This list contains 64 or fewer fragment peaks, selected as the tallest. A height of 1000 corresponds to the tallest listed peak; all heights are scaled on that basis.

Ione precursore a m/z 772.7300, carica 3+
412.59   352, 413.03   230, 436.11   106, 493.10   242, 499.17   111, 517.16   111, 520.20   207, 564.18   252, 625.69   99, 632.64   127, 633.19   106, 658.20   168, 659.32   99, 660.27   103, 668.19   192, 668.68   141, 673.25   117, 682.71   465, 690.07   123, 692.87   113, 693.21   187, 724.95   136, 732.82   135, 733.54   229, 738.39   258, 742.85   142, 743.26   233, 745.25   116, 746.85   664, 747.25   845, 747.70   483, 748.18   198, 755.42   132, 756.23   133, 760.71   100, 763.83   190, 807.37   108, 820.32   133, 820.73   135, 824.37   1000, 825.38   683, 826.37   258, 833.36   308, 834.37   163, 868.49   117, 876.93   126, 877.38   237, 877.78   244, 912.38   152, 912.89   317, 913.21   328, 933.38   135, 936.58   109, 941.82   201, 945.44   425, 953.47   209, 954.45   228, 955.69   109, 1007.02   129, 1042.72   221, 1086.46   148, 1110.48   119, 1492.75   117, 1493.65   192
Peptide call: LGAWFGHQYFGVEPDLAPIAK
Chance of being right: 80%
Next best: SVVYKEEEGSYLVGVLAGMASK (5%)
Neutral mass: 2315.168 Da
Matched peaks (top candidate): y5 499.17 | y8 824.37 | y8++ 413.03 | y9 953.47 | b11++ 633.19 | b12++ 682.71 | b13 1492.75 | b13++ 747.25 | y8-NH3 807.37 | y17++ or b17++ 945.44 | y8 isotope 825.38

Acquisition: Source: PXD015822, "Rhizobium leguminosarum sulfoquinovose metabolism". In terms of species, the sample is from Rhizobium cf. leguminosarum. Recorded for this sample: material: whole cell lysate; treatment: sulfoquinovose. Digestion enzyme: trypsin. These are CID spectra acquired on LTQ Orbitrap Elite. Fragments were measured at unit resolution, so match them within 0.5 m/z.